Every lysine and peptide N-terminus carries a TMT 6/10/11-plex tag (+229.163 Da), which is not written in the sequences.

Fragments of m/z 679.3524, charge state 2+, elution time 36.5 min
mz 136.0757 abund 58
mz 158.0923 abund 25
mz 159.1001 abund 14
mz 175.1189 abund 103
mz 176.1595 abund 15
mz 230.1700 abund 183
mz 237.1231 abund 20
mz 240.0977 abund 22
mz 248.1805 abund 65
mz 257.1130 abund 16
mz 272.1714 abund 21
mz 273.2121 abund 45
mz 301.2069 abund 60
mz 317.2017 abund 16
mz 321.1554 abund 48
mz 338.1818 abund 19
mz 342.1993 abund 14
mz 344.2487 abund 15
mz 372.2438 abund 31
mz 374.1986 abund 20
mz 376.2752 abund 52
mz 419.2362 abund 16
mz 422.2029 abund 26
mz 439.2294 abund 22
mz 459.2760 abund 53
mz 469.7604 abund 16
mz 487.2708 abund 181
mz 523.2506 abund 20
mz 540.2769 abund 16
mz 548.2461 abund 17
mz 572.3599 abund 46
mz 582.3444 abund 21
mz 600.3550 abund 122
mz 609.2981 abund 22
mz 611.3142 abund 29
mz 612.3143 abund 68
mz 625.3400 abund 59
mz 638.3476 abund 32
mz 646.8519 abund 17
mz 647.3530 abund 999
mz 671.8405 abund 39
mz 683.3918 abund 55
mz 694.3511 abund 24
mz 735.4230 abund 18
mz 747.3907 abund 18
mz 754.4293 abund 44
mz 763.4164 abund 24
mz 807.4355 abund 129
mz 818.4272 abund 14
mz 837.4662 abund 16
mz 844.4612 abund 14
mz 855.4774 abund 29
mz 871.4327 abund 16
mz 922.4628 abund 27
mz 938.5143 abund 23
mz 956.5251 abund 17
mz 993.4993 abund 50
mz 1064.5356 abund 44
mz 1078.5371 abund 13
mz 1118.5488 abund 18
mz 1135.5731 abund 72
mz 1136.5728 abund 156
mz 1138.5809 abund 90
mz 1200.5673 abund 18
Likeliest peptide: AADLM(+15.99)ATTYR
Conf.: confident
Modified residues: oxidation on M5 | Formula: C55[13C]4H97N14[15N]O19S | Calculated monoisotopic mass: 1356.6910 Da | Error: -0.6 ppm | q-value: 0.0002 | Source protein: Multifunctional fusion protein (P5CDh1, Q8T3P0) | Position in protein: 140-149 | Species: Drosophila melanogaster | Measured neutral mass: 1356.690 Da | Order not shown by the fragments: none
Assigned peaks:
136.0757	imm. Y
158.0923	y1-NH3
175.1189	y1
230.1700	intact tag
273.2121	a1
301.2069	b1
321.1554	y2-NH3
338.1818	y2
344.2487	a2
372.2438	b2
422.2029	y3-NH3
439.2294	y3
459.2760	a3
487.2708	b3
523.2506	y4-NH3
540.2769	y4
572.3599	a4
582.3444	b4-H2O
600.3550	b4
611.3142	y5
647.3530	precursor-CH4SO(2+)
683.3918	b5-CH4SO
694.3511	y6-CH4SO
747.3907	b5
754.4293	b6-CH4SO
807.4355	y7-CH4SO
818.4272	b6
855.4774	b7-CH4SO
871.4327	y7
922.4628	y8-CH4SO
956.5251	b8-CH4SO
993.4993	y9-CH4SO

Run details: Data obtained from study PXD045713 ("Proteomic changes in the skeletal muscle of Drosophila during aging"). The sample was prepared from Drosophila melanogaster. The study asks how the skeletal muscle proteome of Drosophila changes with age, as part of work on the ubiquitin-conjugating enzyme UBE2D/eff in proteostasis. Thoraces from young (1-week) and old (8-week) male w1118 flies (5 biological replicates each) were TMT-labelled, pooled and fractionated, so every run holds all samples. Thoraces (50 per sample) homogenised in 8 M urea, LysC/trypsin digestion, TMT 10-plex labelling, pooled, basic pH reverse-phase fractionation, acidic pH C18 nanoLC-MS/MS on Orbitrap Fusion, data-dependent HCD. Experimental condition: run type: fraction series; strain: w1118; material: thorax (skeletal muscle), male; mixed conditions: age 1 week and 8 weeks; fraction: 12. Protease: trypsin. Instrument used: Orbitrap Fusion. Fragmentation used: HCD.